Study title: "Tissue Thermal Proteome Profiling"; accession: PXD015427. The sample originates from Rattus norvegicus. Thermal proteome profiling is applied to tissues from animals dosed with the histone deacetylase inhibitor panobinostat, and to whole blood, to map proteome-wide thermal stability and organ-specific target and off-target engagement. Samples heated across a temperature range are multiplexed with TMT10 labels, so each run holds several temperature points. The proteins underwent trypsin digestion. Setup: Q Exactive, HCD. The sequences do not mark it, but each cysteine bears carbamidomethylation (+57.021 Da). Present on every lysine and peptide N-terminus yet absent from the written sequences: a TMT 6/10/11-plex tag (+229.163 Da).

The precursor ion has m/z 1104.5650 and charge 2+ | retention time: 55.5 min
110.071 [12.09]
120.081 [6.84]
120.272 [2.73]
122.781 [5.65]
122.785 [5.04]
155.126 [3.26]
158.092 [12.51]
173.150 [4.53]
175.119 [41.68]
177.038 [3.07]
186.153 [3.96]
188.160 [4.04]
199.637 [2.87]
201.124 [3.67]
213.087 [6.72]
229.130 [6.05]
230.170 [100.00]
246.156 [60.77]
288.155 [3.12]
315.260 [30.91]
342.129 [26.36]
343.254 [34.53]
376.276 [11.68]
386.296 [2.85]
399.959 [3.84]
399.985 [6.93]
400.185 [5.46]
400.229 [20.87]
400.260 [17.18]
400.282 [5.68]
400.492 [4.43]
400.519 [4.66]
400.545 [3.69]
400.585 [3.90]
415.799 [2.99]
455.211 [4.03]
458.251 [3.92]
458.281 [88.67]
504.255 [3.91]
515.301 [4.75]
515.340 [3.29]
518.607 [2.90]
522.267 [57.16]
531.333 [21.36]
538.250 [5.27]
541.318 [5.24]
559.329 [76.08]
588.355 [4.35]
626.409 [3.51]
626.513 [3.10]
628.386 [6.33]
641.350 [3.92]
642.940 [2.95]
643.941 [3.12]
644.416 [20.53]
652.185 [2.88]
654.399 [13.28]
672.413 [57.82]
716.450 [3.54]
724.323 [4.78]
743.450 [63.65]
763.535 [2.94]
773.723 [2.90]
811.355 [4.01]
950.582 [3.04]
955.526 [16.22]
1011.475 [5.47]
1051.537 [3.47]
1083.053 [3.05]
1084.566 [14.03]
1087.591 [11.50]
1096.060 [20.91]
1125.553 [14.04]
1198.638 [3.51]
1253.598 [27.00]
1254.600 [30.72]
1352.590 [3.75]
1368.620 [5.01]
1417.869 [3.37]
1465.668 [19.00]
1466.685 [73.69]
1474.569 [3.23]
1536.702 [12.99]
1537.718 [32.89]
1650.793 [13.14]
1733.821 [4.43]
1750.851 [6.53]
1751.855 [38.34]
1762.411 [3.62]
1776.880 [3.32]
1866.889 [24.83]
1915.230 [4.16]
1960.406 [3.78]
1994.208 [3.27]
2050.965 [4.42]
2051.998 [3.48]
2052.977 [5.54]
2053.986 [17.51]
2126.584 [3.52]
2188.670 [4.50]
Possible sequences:
- IDTIAPDEITVSSDFEAR: 99%
Mass error: -0.3 ppm
Explained intensity: 65%
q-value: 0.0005
From protein: Ephrin type-A receptor 2 (Epha2, D3ZBN3)
Position in protein: 141-158
Taxon: Rattus norvegicus
Observed mass: 2207.115 Da
Stretches of unproven order: T10-V11, S13-D14, F15-E16
What each peak is: immonium F = 120.081 | y1-NH3 = 158.092 | y1 = 175.119 | int(TV) = 201.124 | int(PD) = 213.087 | y2-NH3 = 229.130 | tag ion = 230.170 | y2 = 246.156 | int(TVS) = 288.155 | a1 = 315.260 | int(PDE) = 342.129 | b1 = 343.254 | int(PDEI) = 455.211 | b2 = 458.281 | y4-H2O = 504.255 | y4 = 522.267 | a3 = 531.333 | b3-H2O = 541.318 | b3 = 559.329 | a4 = 644.416 | b4-H2O = 654.399 | b4 = 672.413 | y6 = 724.323 | b5 = 743.450 | y7 = 811.355 | b7 = 955.526 | y9 = 1011.475 | b8 = 1084.566 | precursor-NH3^2+ = 1096.060 | y11 = 1253.598 | y11 13C = 1254.600 | y12 = 1368.620 | y13 = 1465.668 | y14 = 1536.702 | y16-NH3 = 1733.821 | y16 = 1750.851